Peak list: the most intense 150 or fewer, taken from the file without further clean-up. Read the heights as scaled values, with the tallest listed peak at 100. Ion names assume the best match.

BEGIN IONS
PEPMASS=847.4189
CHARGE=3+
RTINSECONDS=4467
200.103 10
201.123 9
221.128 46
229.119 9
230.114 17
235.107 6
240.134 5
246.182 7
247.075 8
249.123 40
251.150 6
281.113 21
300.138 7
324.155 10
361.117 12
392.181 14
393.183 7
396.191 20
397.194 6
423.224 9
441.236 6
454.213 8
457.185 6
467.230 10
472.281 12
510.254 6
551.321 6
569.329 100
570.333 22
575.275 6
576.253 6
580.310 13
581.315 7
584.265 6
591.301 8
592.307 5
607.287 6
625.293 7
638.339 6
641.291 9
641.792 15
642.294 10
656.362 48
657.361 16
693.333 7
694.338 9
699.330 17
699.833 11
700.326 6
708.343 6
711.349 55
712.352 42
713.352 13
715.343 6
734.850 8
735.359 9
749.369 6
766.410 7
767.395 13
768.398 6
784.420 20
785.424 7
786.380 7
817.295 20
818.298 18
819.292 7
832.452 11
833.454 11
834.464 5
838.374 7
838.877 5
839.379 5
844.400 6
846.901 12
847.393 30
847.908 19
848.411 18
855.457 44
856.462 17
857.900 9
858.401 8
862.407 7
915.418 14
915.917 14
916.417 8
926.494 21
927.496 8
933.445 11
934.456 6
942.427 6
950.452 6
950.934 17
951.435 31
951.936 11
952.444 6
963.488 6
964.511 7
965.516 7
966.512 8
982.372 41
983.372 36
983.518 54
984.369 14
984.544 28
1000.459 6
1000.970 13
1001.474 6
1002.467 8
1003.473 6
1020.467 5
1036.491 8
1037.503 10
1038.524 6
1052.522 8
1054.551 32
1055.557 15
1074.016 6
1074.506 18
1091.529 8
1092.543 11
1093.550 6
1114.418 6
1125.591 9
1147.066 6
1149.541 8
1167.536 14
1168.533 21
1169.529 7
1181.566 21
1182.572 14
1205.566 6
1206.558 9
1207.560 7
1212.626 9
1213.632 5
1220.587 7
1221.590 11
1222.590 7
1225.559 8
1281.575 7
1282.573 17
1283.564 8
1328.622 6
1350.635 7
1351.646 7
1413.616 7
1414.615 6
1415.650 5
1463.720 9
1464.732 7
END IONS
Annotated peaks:
y2: 246.182
y4: 472.281
y5: 569.329
y6: 656.362
y7: 784.420
y8: 855.457
y9: 926.494
y10: 983.518
y11: 1054.551
y12: 1125.591
y13: 1212.626
b2: 249.123
b3: 396.191
b4: 467.230
b6: 625.293
b10: 1052.522
b11: 1181.566
b12: 1328.622
b13++: 708.343
y5-H2O: 551.321
y7-H2O: 766.410
y7-NH3: 767.395
b6-H2O: 607.287
b13-H2O++: 699.330
b14-H2O++: 734.850
b22-H2O++: 1074.506
a2: 221.128
int AQ: 200.103
int EV-CO: 201.123
int EV: 229.119
int AGT: 230.114
int FS: 235.107
int PMA: 300.138
int PPE: 324.155
int PPEV: 423.224
int PMAEF: 576.253
b3 isotope: 397.194
y5 isotope: 570.333
y6 isotope: 657.361
b13-H2O++ isotope: 699.833
y7-NH3 isotope: 768.398
y7 isotope: 785.424
y8 isotope: 856.462
y9 isotope: 927.496
y11 isotope: 1055.557
b11 isotope: 1182.572
y13 isotope: 1213.632
Proposed peptide: TFFAGTKPMAEFSAAGAAQSPPEVK [very strong]
Modifications: none; Formula: C115H174N28O35S; Calculated monoisotopic mass: 2539.2417 Da; Share of listed intensity explained: 42%; Backbone bonds with an ion: 17 of 24; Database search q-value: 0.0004; Neutral mass: 2539.235 Da

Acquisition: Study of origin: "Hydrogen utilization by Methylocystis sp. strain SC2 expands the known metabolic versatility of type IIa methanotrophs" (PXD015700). The sample originates from Methylocystis hydrogenophila. Sample conditions: strain: SC2; material: cells. The proteins had been digested by trypsin. The mass spectrometer used for acquisition was Q Exactive.